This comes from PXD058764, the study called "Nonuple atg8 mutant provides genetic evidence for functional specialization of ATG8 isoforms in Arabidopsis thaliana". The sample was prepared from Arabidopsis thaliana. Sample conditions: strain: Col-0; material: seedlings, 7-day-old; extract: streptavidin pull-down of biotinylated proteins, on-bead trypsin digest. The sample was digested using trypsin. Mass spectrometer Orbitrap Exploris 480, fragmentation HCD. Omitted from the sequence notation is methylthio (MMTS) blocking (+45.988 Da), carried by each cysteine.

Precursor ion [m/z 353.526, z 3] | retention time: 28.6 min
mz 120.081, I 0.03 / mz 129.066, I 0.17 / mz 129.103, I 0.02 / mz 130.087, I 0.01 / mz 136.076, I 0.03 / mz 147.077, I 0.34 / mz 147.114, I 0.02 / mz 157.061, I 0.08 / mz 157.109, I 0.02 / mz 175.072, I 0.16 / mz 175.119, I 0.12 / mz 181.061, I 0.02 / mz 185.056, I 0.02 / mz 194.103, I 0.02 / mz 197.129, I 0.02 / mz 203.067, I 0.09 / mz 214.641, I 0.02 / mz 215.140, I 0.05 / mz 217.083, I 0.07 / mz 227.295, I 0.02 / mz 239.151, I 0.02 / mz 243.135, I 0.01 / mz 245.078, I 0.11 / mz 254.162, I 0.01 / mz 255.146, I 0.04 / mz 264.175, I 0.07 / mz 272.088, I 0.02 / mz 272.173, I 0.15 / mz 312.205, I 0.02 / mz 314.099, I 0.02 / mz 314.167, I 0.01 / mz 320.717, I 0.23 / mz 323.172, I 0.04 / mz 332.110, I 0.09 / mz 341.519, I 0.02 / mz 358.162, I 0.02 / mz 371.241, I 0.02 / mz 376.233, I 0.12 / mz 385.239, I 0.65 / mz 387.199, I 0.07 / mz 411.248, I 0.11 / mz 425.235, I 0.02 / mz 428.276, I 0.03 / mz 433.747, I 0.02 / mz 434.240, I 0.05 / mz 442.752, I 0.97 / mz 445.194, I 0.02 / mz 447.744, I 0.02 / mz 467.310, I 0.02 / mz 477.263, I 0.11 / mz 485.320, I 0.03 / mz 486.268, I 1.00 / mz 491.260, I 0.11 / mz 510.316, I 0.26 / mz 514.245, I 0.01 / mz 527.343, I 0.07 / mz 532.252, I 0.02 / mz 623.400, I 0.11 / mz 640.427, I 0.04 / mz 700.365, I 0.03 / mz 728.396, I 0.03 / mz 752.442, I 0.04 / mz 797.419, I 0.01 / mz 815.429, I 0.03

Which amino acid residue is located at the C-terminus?
It is arginine (R).

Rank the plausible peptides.
SSDEIVRPR (99%)

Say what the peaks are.
mz,ion
147.08,a2
157.06,b2-H2O
157.11,y1-H2O
175.07,b2
175.12,y1
185.06,internal-SD-H2O
203.07,internal-SD
214.64,y3^2
215.14,internal-EI-CO
217.08,internal-DE-CO
243.14,internal-EI
245.08,internal-DE
254.16,y2-H2O
255.15,y2-NH3
264.18,y4^2
272.09,b3-H2O
272.17,y2
312.21,y5-NH3^2
314.10,internal-SDE-H2O
320.72,y5^2
332.11,internal-SDE
358.16,internal-DEI
376.23,y6-H2O^2
385.24,y6^2
411.25,y3-NH3
428.28,y3
433.75,y7-H2O^2
434.24,y7-NH3^2
442.75,y7^2
445.19,internal-SDEI
477.26,y8-H2O^2
486.27,y8^2
510.32,y4-NH3
527.34,y4
623.40,y5-NH3
640.43,y5
752.44,y6-NH3

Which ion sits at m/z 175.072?
m/z 175.072 is labelled b2, which refers to the first 2 residues (SS), charge 1+.

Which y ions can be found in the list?
y1, y2, y3, y4, y5, y6, y7 and y8.

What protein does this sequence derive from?
Ubiquitin carboxyl-terminal hydrolase 14 (UBP14, Q8L6Y1), residues 502 to 510 (not unique: other genes encoding it, 3).

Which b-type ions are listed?
b2.